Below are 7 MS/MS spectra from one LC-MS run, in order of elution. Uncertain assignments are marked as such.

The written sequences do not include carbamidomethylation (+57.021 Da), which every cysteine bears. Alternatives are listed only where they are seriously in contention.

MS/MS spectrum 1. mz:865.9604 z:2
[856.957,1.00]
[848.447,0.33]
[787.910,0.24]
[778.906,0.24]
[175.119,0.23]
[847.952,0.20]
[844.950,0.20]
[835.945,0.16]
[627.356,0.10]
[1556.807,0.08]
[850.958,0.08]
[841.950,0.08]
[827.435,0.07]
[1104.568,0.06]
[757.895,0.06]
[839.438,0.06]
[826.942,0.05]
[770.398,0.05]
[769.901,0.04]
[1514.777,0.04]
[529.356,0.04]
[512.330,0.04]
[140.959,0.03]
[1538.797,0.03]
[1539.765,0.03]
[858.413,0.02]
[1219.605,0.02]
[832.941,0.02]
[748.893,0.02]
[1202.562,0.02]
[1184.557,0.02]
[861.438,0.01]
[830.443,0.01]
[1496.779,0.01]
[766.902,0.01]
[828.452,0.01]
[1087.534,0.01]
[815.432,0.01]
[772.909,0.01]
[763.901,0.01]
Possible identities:
* KLGGRDSRSGSPMARR | 0.90
Modifications: none
Matched intensity: 52%
Protein match: Myelin basic protein (MBP, P02686)
Protein positions: 289-304
Taxon: Homo sapiens
Residues the ladder does not order: K1-R5, S7-R8, S9-R15
Peak identities:
[856.957,1.00] (prec-H2O²⁺)
[848.447,0.33] (?)
[787.910,0.24] (?)
[778.906,0.24] (b15²⁺)
[175.119,0.23] (y1)
[847.952,0.20] (?)
[844.950,0.20] (?)
[835.945,0.16] (?)
[627.356,0.10] (b6)
[1556.807,0.08] (b15)
[850.958,0.08] (?)
[841.950,0.08] (?)
[827.435,0.07] (?)
[1104.568,0.06] (y10)
[757.895,0.06] (?)
[839.438,0.06] (?)
[826.942,0.05] (?)
[770.398,0.05] (b15-NH3²⁺)
[769.901,0.04] (b15-H2O²⁺)
[1514.777,0.04] (?)
[529.356,0.04] (?)
[512.330,0.04] (b5)
[140.959,0.03] (?)
[1538.797,0.03] (b15-H2O)
[1539.765,0.03] (?)
[858.413,0.02] (?)
[1219.605,0.02] (y11)
[832.941,0.02] (?)
[748.893,0.02] (?)
[1202.562,0.02] (y11-NH3)
[1184.557,0.02] (?)
[861.438,0.01] (y8)
[830.443,0.01] (?)
[1496.779,0.01] (?)
[766.902,0.01] (?)
[828.452,0.01] (?)
[1087.534,0.01] (y10-NH3)
[815.432,0.01] (?)
[772.909,0.01] (?)
[763.901,0.01] (?)

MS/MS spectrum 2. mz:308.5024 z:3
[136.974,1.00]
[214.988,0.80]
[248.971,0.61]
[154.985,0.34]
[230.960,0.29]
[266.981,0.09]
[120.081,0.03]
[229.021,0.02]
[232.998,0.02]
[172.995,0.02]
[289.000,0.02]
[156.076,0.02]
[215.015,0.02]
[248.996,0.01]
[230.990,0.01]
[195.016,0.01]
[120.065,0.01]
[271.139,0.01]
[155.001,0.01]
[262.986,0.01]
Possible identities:
* KSARDVFT | 0.60
Peak identities:
[136.974,1.00] (?)
[214.988,0.80] (?)
[248.971,0.61] (?)
[154.985,0.34] (?)
[230.960,0.29] (?)
[266.981,0.09] (?)
[120.081,0.03] (imm(F))
[229.021,0.02] (?)
[232.998,0.02] (?)
[172.995,0.02] (?)
[289.000,0.02] (?)
[156.076,0.02] (?)
[215.015,0.02] (?)
[248.996,0.01] (?)
[230.990,0.01] (?)
[195.016,0.01] (?)
[120.065,0.01] (y1)
[271.139,0.01] (b5-NH3²⁺)
[155.001,0.01] (?)
[262.986,0.01] (?)

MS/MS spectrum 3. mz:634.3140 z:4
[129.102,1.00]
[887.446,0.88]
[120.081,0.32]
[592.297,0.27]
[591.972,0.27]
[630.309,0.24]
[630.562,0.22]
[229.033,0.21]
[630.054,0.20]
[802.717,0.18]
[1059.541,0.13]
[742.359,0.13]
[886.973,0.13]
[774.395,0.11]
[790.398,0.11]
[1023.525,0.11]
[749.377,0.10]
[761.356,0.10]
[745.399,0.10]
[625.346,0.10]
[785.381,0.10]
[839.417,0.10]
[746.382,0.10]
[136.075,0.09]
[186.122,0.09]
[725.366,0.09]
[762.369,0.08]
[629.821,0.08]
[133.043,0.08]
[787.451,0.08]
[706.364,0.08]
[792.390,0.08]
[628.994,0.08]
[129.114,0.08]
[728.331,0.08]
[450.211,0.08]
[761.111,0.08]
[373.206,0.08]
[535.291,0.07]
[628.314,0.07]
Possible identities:
* KCEASGKPEVQFRWTRDGVHF | 0.90
Modifications: only the fixed ones
Matched intensity: 48%
Protein match: Neural cell adhesion molecule L1 (L1CAM, P32004)
Protein positions: 56-76
Taxon: Homo sapiens
Residues the ladder does not order: S5-K7, P8-E9, V10-H20
Peak identities:
[129.102,1.00] (?)
[887.446,0.88] (y14²⁺)
[120.081,0.32] (imm(F))
[592.297,0.27] (?)
[591.972,0.27] (y14³⁺)
[630.309,0.24] (prec-NH3⁴⁺ isotope)
[630.562,0.22] (prec-NH3⁴⁺ 2nd isotope)
[229.033,0.21] (?)
[630.054,0.20] (prec-NH3⁴⁺)
[802.717,0.18] (y20³⁺)
[1059.541,0.13] (?)
[742.359,0.13] (?)
[886.973,0.13] (?)
[774.395,0.11] (y12²⁺)
[790.398,0.11] (b20³⁺)
[1023.525,0.11] (y17²⁺)
[749.377,0.10] (y19³⁺)
[761.356,0.10] (b7)
[745.399,0.10] (?)
[625.346,0.10] (?)
[785.381,0.10] (?)
[839.417,0.10] (?)
[746.382,0.10] (?)
[136.075,0.09] (?)
[186.122,0.09] (?)
[725.366,0.09] (?)
[762.369,0.08] (?)
[629.821,0.08] (prec-H2O⁴⁺)
[133.043,0.08] (imm(C(cam)))
[787.451,0.08] (?)
[706.364,0.08] (y18³⁺)
[792.390,0.08] (?)
[628.994,0.08] (?)
[129.114,0.08] (imm(R))
[728.331,0.08] (?)
[450.211,0.08] (?)
[761.111,0.08] (?)
[373.206,0.08] (?)
[535.291,0.07] (?)
[628.314,0.07] (?)

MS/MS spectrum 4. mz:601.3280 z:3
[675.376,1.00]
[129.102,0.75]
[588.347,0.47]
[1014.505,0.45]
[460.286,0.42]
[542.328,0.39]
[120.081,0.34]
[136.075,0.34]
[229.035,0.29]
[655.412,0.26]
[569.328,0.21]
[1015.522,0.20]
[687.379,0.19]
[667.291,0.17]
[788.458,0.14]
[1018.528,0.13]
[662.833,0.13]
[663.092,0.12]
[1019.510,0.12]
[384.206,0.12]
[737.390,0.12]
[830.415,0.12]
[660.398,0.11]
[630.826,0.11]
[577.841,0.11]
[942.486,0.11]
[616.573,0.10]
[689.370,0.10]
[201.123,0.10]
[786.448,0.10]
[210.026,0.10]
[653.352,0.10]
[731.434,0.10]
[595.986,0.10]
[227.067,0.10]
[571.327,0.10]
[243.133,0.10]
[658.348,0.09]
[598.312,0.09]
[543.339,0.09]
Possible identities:
* KQVSVLEDDLSQTRAI | 0.90
Modifications: none
Matched intensity: 48%
Protein match: Nuclear distribution protein nudE-like 1 (NDEL1, Q9GZM8)
Protein positions: 92-107
Taxon: Homo sapiens
Residues the ladder does not order: K1-V5, E7-D9, T13-I16
Peak identities:
[675.376,1.00] (y6)
[129.102,0.75] (?)
[588.347,0.47] (y5)
[1014.505,0.45] (b9)
[460.286,0.42] (y4)
[542.328,0.39] (b5)
[120.081,0.34] (b2-H2O²⁺)
[136.075,0.34] (?)
[229.035,0.29] (?)
[655.412,0.26] (b6)
[569.328,0.21] (?)
[1015.522,0.20] (?)
[687.379,0.19] (?)
[667.291,0.17] (?)
[788.458,0.14] (y7)
[1018.528,0.13] (?)
[662.833,0.13] (b12-H2O²⁺)
[663.092,0.12] (?)
[1019.510,0.12] (?)
[384.206,0.12] (?)
[737.390,0.12] (?)
[830.415,0.12] (?)
[660.398,0.11] (?)
[630.826,0.11] (y11²⁺)
[577.841,0.11] (?)
[942.486,0.11] (?)
[616.573,0.10] (?)
[689.370,0.10] (?)
[201.123,0.10] (internal-LS)
[786.448,0.10] (?)
[210.026,0.10] (?)
[653.352,0.10] (?)
[731.434,0.10] (?)
[595.986,0.10] (?)
[227.067,0.10] (?)
[571.327,0.10] (?)
[243.133,0.10] (internal-LE)
[658.348,0.09] (y6-NH3)
[598.312,0.09] (?)
[543.339,0.09] (?)

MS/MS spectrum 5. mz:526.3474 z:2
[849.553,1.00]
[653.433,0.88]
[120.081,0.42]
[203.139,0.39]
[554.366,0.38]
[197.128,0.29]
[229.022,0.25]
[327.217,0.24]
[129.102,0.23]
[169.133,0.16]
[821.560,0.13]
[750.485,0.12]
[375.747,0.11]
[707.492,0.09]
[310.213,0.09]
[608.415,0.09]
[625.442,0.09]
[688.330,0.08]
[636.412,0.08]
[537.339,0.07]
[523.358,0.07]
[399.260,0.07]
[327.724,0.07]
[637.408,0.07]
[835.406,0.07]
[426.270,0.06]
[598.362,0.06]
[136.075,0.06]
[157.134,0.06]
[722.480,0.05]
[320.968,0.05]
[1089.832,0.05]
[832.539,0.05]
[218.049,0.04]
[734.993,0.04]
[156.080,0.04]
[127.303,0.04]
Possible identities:
* KVVNIVPVIA | 0.90
Modifications: none
Matched intensity: 68%
Protein match: Septin-9 (SEPTIN9, Q9UHD8)
Protein positions: 435-444
Taxon: Homo sapiens
Residues the ladder does not order: K1-I5, I9-A10
Peak identities:
[849.553,1.00] (b8)
[653.433,0.88] (b6)
[120.081,0.42] (?)
[203.139,0.39] (y2)
[554.366,0.38] (b5)
[197.128,0.29] (internal-VP)
[229.022,0.25] (?)
[327.217,0.24] (b6²⁺)
[129.102,0.23] (?)
[169.133,0.16] (internal-VP-CO)
[821.560,0.13] (a8)
[750.485,0.12] (b7)
[375.747,0.11] (b7²⁺)
[707.492,0.09] (?)
[310.213,0.09] (b3-NH3)
[608.415,0.09] (?)
[625.442,0.09] (a6)
[688.330,0.08] (?)
[636.412,0.08] (b6-NH3)
[537.339,0.07] (b5-NH3)
[523.358,0.07] (?)
[399.260,0.07] (y4)
[327.724,0.07] (?)
[637.408,0.07] (?)
[835.406,0.07] (?)
[426.270,0.06] (internal-VVNI)
[598.362,0.06] (?)
[136.075,0.06] (?)
[157.134,0.06] (?)
[722.480,0.05] (?)
[320.968,0.05] (?)
[1089.832,0.05] (?)
[832.539,0.05] (?)
[218.049,0.04] (?)
[734.993,0.04] (?)
[156.080,0.04] (?)
[127.303,0.04] (?)

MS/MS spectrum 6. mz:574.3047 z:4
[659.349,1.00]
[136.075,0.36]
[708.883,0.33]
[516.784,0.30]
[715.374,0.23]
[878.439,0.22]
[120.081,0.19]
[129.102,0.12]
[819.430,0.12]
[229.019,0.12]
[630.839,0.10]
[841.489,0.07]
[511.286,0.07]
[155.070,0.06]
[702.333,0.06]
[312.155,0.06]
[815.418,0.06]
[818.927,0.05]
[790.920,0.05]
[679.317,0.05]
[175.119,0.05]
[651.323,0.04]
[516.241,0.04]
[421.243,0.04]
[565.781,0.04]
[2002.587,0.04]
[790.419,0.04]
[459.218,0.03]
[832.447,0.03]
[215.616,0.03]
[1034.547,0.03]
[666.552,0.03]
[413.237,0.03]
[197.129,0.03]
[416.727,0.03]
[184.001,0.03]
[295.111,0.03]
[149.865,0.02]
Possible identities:
* KAPVDFGYVGIDSILEQMRR | 0.90
Modifications: none
Matched intensity: 78%
Protein match: Septin-9 (SEPTIN9, Q9UHD8)
Protein positions: 271-290
Taxon: Homo sapiens
Residues the ladder does not order: K1-D5, I11-D12, S13-I14, L15-R19
Peak identities:
[659.349,1.00] (y11²⁺)
[136.075,0.36] (imm(Y))
[708.883,0.33] (y12²⁺)
[516.784,0.30] (y8²⁺)
[715.374,0.23] (b7)
[878.439,0.22] (b8)
[120.081,0.19] (imm(F))
[129.102,0.12] (?)
[819.430,0.12] (?)
[229.019,0.12] (?)
[630.839,0.10] (y10²⁺)
[841.489,0.07] (?)
[511.286,0.07] (b5)
[155.070,0.06] (?)
[702.333,0.06] (y5-NH3)
[312.155,0.06] (internal-PVD)
[815.418,0.06] (y6-NH3)
[818.927,0.05] (y14²⁺)
[790.920,0.05] (y13²⁺ isotope)
[679.317,0.05] (?)
[175.119,0.05] (y1)
[651.323,0.04] (?)
[516.241,0.04] (?)
[421.243,0.04] (?)
[565.781,0.04] (y9-NH3²⁺)
[2002.587,0.04] (?)
[790.419,0.04] (y13²⁺)
[459.218,0.03] (?)
[832.447,0.03] (y6)
[215.616,0.03] (?)
[1034.547,0.03] (?)
[666.552,0.03] (?)
[413.237,0.03] (?)
[197.129,0.03] (internal-PV)
[416.727,0.03] (y6²⁺)
[184.001,0.03] (?)
[295.111,0.03] (?)
[149.865,0.02] (?)

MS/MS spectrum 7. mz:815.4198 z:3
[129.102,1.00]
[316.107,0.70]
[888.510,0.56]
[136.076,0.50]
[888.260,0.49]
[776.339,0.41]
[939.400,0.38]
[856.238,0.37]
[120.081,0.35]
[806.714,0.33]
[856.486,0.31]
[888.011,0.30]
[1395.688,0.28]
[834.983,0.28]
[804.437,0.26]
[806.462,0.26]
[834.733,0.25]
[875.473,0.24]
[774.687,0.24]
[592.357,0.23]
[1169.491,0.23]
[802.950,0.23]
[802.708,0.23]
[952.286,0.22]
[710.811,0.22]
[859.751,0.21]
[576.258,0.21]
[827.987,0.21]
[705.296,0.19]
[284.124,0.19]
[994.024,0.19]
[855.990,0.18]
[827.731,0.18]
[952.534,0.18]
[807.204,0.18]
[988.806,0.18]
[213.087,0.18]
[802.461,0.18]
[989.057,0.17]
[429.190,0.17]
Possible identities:
* KLCFVGLMSMIDPPRAAVPDAVG | 0.60
Peak identities:
[129.102,1.00] (?)
[316.107,0.70] (?)
[888.510,0.56] (?)
[136.076,0.50] (?)
[888.260,0.49] (?)
[776.339,0.41] (?)
[939.400,0.38] (?)
[856.238,0.37] (?)
[120.081,0.35] (imm(F))
[806.714,0.33] (?)
[856.486,0.31] (?)
[888.011,0.30] (?)
[1395.688,0.28] (b12)
[834.983,0.28] (?)
[804.437,0.26] (?)
[806.462,0.26] (?)
[834.733,0.25] (?)
[875.473,0.24] (?)
[774.687,0.24] (?)
[592.357,0.23] (?)
[1169.491,0.23] (?)
[802.950,0.23] (?)
[802.708,0.23] (?)
[952.286,0.22] (?)
[710.811,0.22] (?)
[859.751,0.21] (?)
[576.258,0.21] (?)
[827.987,0.21] (?)
[705.296,0.19] (?)
[284.124,0.19] (?)
[994.024,0.19] (b18²⁺)
[855.990,0.18] (?)
[827.731,0.18] (?)
[952.534,0.18] (y10)
[807.204,0.18] (?)
[988.806,0.18] (?)
[213.087,0.18] (?)
[802.461,0.18] (?)
[989.057,0.17] (?)
[429.190,0.17] (?)

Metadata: This one is from Homo sapiens. Experimental condition: material: frontal cortex; clinical group: Alzheimer's disease. Digestion enzyme: Lys-N. Mass spectrometer Orbitrap Eclipse, fragmentation HCD.